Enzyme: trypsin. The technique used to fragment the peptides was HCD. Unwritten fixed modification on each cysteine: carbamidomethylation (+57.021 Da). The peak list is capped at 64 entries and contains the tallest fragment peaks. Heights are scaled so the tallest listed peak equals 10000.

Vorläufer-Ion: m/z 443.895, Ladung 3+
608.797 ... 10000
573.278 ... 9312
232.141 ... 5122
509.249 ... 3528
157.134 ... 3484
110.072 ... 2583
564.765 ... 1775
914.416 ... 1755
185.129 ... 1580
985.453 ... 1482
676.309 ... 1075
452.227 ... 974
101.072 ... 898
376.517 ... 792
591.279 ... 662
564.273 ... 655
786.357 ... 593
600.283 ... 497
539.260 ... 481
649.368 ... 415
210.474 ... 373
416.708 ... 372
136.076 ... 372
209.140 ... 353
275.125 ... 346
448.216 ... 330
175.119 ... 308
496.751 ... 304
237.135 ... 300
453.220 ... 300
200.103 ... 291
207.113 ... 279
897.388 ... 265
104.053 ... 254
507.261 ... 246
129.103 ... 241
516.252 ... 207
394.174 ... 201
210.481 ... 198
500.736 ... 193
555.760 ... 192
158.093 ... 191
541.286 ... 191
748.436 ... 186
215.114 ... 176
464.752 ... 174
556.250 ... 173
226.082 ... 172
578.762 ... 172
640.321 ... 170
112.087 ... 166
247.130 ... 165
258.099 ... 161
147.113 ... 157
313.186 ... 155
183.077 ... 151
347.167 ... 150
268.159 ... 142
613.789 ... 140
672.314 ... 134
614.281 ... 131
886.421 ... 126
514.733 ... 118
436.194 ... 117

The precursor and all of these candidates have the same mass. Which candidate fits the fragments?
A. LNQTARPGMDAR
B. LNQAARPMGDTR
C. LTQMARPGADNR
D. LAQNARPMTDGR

D. Ion types: b and y; matched: 3 for A, 6 for B, 2 for C and 12 for D.

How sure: confident, 99%
Fragment matches: y(1) at 175.119, y(2) at 232.141, y(3) at 347.167, y(4) at 448.216, y(6) at 676.309, y(7)^2+ at 416.708, y(8)^2+ at 452.227, y(9)^2+ at 509.249, y(10)^2+ at 573.278, y(11)^2+ at 608.797, b(2) at 185.129, b(3) at 313.186, y(1)-17 at 158.093, y(2)-17 at 215.114, y(8)-17 at 886.421, y(9)-17^2+ at 500.736, y(10)-18^2+ at 564.273, y(10)-17^2+ at 564.765, y(11)-17^2+ at 600.283, a(2) at 157.134, internal AQ at 200.103, Q immonium at 101.072, M immonium at 104.053, R-17 immonium at 112.087